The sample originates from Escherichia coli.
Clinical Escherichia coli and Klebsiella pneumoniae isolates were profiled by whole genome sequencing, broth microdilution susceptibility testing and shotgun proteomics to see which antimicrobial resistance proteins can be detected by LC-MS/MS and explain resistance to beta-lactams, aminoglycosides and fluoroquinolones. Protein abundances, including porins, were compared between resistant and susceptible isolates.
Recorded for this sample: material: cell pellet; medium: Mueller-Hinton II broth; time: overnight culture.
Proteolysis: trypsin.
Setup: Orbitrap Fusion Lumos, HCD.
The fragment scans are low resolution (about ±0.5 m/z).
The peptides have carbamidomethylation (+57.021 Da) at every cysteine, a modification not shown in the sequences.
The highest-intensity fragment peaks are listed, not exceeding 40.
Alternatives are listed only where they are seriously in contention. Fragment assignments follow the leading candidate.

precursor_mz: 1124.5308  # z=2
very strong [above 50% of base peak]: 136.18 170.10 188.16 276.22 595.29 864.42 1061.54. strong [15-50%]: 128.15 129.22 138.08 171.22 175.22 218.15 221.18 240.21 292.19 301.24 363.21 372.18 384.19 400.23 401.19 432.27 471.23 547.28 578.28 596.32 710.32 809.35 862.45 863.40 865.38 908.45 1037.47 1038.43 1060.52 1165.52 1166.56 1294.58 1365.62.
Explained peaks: {"y1": 175.22, "b2": 221.18, "y2": 276.22, "b3": 384.19, "y4-NH3": 578.28, "y4": 595.29, "y4 isotope": 596.32, "y5": 710.32, "y6": 809.35, "y7": 908.45, "y8": 1037.47, "y9": 1165.52, "y10": 1294.58, "y11": 1365.62}
Candidate: YGYQKDQAEKEVVDW(+3.99)ETR [85%] or something else [15%]
Modifications: oxidation to kynurenine on W15
Explained intensity: 31%
Source protein: UPF0337 protein YjbJ (yjbJ, P68207)
Taxon: Escherichia coli
Observed mass: 2247.047 Da
Order taken from the database: Y1-G2, Q4-Q7, W15-E16